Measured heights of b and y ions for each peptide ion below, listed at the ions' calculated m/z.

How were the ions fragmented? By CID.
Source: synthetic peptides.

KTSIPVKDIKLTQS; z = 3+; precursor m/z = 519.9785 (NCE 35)
1324.820 1 <b12>
1223.772 1 <b11>
1128.662 2 <y10>
1110.688 1 <b10>
1031.609 1 <y9>
982.593 1 <b9>
932.541 4 <y8>
869.509 1 <b8>
804.446 21 <y7>
754.482 3 <b7>
726.943 23 <b13++>
715.417 100 <y13++>
689.419 10 <y6>
664.893 14 <y12++>
662.914 9 <b12++>
626.387 12 <b6>
621.377 3 <y11++>
612.390 6 <b11++>
576.335 6 <y5>
564.835 16 <y10++>
555.848 2 <b10++>
527.319 2 <b5>
516.308 1 <y9++>
491.800 23 <b9++>
466.774 22 <y8++>
448.240 3 <y4>
435.258 9 <b8++>
430.266 9 <b4>
402.727 2 <y7++>
377.745 1 <b7++>
345.213 1 <y6++>
335.156 2 <y3>
317.182 2 <b3>
313.697 1 <b6++>
264.163 1 <b5++>
234.108 2 <y2>
230.150 2 <b2>
159.095 1 <b3++>

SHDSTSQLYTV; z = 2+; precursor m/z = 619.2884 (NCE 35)
1120.491 4 <b10>
1019.443 71 <b9>
1013.479 1 <y9>
898.452 1 <y8>
856.380 32 <b8>
811.420 1 <y7>
743.295 11 <b7>
710.372 3 <y6>
575.772 1 <y10++>
560.749 100 <b10++>
528.205 3 <b5>
510.225 19 <b9++>
495.281 8 <y4>
428.693 3 <b8++>
427.157 1 <b4>
382.197 15 <y3>
340.125 1 <b3>
308.122 1 <b6++>
264.606 1 <b5++>
225.098 1 <b2>
219.134 28 <y2>

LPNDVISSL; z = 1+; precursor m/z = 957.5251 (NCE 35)
844.441 39 <y8>
826.430 100 <b8>
747.388 6 <y7>
739.398 23 <b7>
652.366 76 <b6>
539.282 91 <b5>
518.318 1 <y5>
440.214 25 <b4>
306.166 2 <y3>

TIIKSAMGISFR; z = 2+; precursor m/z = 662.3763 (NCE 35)
1222.698 1 <y11>
1149.634 1 <b11>
1109.614 12 <y10>
1002.565 2 <b10>
996.530 28 <y9>
915.533 5 <b9>
868.435 100 <y8>
802.449 2 <b8>
781.403 25 <y7>
745.428 6 <b7>
710.365 18 <y6>
614.387 6 <b6>
611.852 4 <y11++>
579.325 22 <y5>
575.320 1 <b11++>
555.310 58 <y10++>
543.350 7 <b5>
522.303 4 <y4>
498.768 27 <y9++>
458.270 1 <b9++>
456.318 3 <b4>
409.219 11 <y3>
391.205 1 <y7++>
373.217 8 <b7++>
328.223 5 <b3>
322.187 2 <y2>
215.139 9 <b2>

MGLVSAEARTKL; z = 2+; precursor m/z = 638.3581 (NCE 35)
1144.668 3 <y11>
1144.614 3 <b11>
1087.647 1 <y10>
1016.519 11 <b10>
974.563 18 <y9>
915.472 13 <b9>
875.495 100 <y8>
788.462 28 <y7>
759.371 2 <b8>
717.425 22 <y6>
688.333 3 <b7>
588.383 23 <y5>
572.838 41 <y11++>
572.811 41 <b11++>
559.291 6 <b6>
544.327 16 <y10++>
517.346 7 <y4>
488.254 24 <b5>
487.785 24 <y9++>
458.239 3 <b9++>
438.251 4 <y8++>
401.222 10 <b4>
394.735 1 <y7++>
361.245 4 <y3>
359.216 1 <y6++>
302.153 38 <b3>
260.197 2 <y2>
189.069 4 <b2>

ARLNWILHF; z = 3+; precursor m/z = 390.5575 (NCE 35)
754.436 1 <b6>
715.393 1 <y5>
641.352 20 <b5>
549.814 1 <y8++>
529.313 25 <y4>
502.793 2 <b8++>
471.763 2 <y7++>
455.272 7 <b4>
434.264 1 <b7++>
416.229 100 <y3>
377.722 61 <b6++>
358.200 8 <y5++>
341.230 2 <b3>
321.180 24 <b5++>
303.145 4 <y2>
265.160 11 <y4++>
228.146 3 <b2>
228.140 3 <b4++>
208.618 1 <y3++>
171.118 1 <b3++>
166.086 4 <y1>

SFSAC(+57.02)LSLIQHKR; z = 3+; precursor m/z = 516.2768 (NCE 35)
1154.646 1 <y9>
994.616 1 <y8>
979.492 1 <b9>
881.532 1 <y7>
866.408 1 <b8>
794.500 1 <y6>
753.324 1 <b7>
730.396 1 <y12++>
686.856 1 <b12++>
681.415 1 <y5>
666.292 1 <b6>
656.861 100 <y11++>
613.345 12 <y10++>
577.827 5 <y9++>
568.331 1 <y4>
553.208 1 <b5>
497.811 9 <y8++>
441.269 1 <y7++>
440.273 1 <y3>
397.753 1 <y6++>
393.177 1 <b4>
341.211 1 <y5++>
322.140 1 <b3>
303.214 1 <y2>
235.108 10 <b2>
220.640 1 <y3++>
175.119 1 <y1>
152.111 1 <y2++>

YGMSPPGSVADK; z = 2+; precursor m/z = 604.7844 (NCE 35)
1062.456 2 <b11>
1045.498 4 <y11>
988.477 4 <y10>
947.429 2 <b10>
876.392 2 <b9>
857.436 41 <y9>
777.324 2 <b8>
770.404 100 <y8>
690.292 1 <b7>
673.352 10 <y7>
633.270 1 <b6>
576.299 5 <y6>
536.217 3 <b5>
523.253 1 <y11++>
519.277 1 <y5>
494.742 11 <y10++>
439.165 19 <b4>
432.245 1 <y4>
429.222 2 <y9++>
385.706 10 <y8++>
352.133 6 <b3>
337.179 1 <y7++>
333.177 2 <y3>
288.653 1 <y6++>
262.140 1 <y2>
221.092 5 <b2>

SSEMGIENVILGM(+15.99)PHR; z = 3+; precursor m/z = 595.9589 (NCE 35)
1377.639 1 <b13>
1230.604 1 <b12>
1181.609 1 <y10>
1173.582 1 <b11>
1060.498 1 <b10>
1052.567 1 <y9>
947.414 2 <b9>
938.524 1 <y8>
848.345 1 <b8>
839.456 4 <y7>
806.403 66 <y14++>
741.881 75 <y13++>
734.303 1 <b7>
726.372 8 <y6>
676.361 100 <y12++>
647.850 7 <y11++>
613.287 12 <y5>
605.260 2 <b6>
556.266 2 <y4>
526.787 4 <y9++>
492.176 3 <b5>
435.154 8 <b4>
420.231 3 <y7++>
409.231 6 <y3>
363.689 3 <y6++>
312.178 1 <y2>
307.147 2 <y5++>
304.114 9 <b3>
278.637 1 <y4++>
205.119 1 <y3++>
175.119 2 <y1>
175.071 2 <b2>

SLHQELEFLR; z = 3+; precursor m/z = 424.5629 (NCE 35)
984.479 1 <b8>
934.499 1 <y7>
837.410 6 <b7>
806.441 1 <y6>
708.367 17 <b6>
677.398 4 <y5>
595.283 27 <b5>
592.825 2 <y9++>
564.314 95 <y4>
549.285 3 <b9++>
536.283 21 <y8++>
492.743 8 <b8++>
467.753 2 <y7++>
466.241 3 <b4>
435.271 100 <y3>
419.209 1 <b7++>
354.687 69 <b6++>
339.203 11 <y5++>
338.182 5 <b3>
298.145 8 <b5++>
288.203 16 <y2>
282.661 3 <y4++>
233.624 1 <b4++>
218.139 10 <y3++>
201.123 2 <b2>
175.119 12 <y1>
144.605 1 <y2++>

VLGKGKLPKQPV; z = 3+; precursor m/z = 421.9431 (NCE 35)
866.546 1 <y8>
696.477 2 <b7>
681.429 2 <y6>
583.393 21 <b6>
582.877 21 <y11++>
573.872 43 <b11++>
568.345 16 <y5>
526.335 18 <y10++>
525.345 13 <b10++>
471.293 2 <y4>
461.316 2 <b9++>
455.298 5 <b5>
405.266 8 <y7++>
398.276 18 <b4>
397.268 2 <b8++>
348.742 12 <b7++>
343.198 3 <y3>
341.218 100 <y6++>
292.200 1 <b6++>
284.676 6 <y5++>
270.181 8 <b3>
236.150 1 <y4++>
228.152 2 <b5++>
215.139 8 <y2>
213.160 21 <b2>

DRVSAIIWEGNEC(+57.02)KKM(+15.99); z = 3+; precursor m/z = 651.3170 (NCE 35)
1530.701 1 <b13>
1494.708 1 <y12>
1370.670 1 <b12>
1310.587 1 <y10>
1241.627 1 <b11>
1197.503 3 <y9>
1127.584 1 <b10>
1070.563 6 <b9>
1011.423 5 <y8>
941.520 10 <b8>
893.949 19 <b15++>
882.381 12 <y7>
840.908 2 <y14++>
825.359 6 <y6>
791.374 21 <y13++>
755.441 36 <b7>
747.858 100 <y12++>
712.339 5 <y11++>
711.316 7 <y5>
685.839 2 <b12++>
642.357 83 <b6>
621.317 14 <b11++>
599.255 28 <y9++>
582.274 7 <y4>
564.296 8 <b10++>
535.785 13 <b9++>
529.273 9 <b5>
506.215 9 <y8++>
471.264 4 <b8++>
458.236 4 <b4>
441.694 10 <y7++>
422.243 3 <y3>
413.183 6 <y6++>
378.224 4 <b7++>
371.204 3 <b3>
356.162 3 <y5++>
294.148 5 <y2>
291.641 1 <y4++>
272.135 2 <b2>
265.140 6 <b5++>
186.106 1 <b3++>